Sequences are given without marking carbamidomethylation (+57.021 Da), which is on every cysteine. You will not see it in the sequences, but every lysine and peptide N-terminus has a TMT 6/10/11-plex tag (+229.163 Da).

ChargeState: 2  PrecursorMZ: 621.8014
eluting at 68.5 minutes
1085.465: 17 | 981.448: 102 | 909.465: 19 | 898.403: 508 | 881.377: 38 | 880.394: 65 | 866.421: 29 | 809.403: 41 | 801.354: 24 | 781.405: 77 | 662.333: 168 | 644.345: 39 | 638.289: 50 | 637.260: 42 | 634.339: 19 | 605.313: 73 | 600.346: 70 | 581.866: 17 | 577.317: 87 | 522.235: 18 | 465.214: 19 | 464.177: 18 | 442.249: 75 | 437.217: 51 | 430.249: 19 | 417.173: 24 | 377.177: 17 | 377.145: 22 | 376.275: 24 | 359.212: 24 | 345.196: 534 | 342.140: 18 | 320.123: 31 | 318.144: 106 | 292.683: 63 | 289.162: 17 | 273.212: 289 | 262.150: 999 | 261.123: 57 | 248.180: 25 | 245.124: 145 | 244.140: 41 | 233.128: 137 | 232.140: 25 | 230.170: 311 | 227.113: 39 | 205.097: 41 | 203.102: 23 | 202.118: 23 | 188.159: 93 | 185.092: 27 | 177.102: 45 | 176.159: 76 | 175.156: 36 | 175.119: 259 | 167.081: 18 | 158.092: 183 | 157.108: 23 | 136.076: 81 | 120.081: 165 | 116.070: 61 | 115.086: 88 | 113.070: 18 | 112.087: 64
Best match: DPYGFGDSR
How sure: near certain, 99%
Mass error: +0.2 ppm
Intensity explained: 79%
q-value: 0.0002
Protein: Nuclear receptor coactivator 5 (NCOA5, Q9HCD5)
Taxon: Homo sapiens
Peak labels: y2 = 262.150, b1 = 345.196, y8 = 898.403, intact tag = 230.170, y1 = 175.119, y1-NH3 = 158.092, b4 = 662.333, immonium F = 120.081, y2-NH3 = 245.124, PY-CO internal = 233.128, PYG internal = 318.144, b7 = 981.448, a3 = 577.317, immonium Y = 136.076, a5 = 781.405, b2 = 442.249, b3 = 605.313, y8-H2O = 880.394, immonium R-NH3 = 112.087, PY internal = 261.123, y6 = 638.289, GF-CO internal = 177.102, PYGFGD internal = 637.260, b5 = 809.403, GF internal = 205.097, y2-H2O = 244.140, y8-NH3 = 881.377, FGD internal = 320.123, b6 = 866.421, y4-NH3 = 417.173, y7 = 801.354, y1-H2O = 157.108, GFGD internal = 377.145, a4 = 634.339, PYGF internal = 465.214, PYGFG internal = 522.235, y3 = 377.177

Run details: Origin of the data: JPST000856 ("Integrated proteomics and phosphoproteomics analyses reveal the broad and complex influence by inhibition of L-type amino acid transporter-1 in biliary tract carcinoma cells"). The biological material was derived from Homo sapiens. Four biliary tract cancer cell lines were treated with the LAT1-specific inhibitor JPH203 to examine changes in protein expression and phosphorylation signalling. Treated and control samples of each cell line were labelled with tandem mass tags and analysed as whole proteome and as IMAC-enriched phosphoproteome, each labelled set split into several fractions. Sample conditions: strain: KKU-213; material: biliary tract cancer cells; extract: whole proteome. Protease used: trypsin. Spectra were acquired on Q Exactive.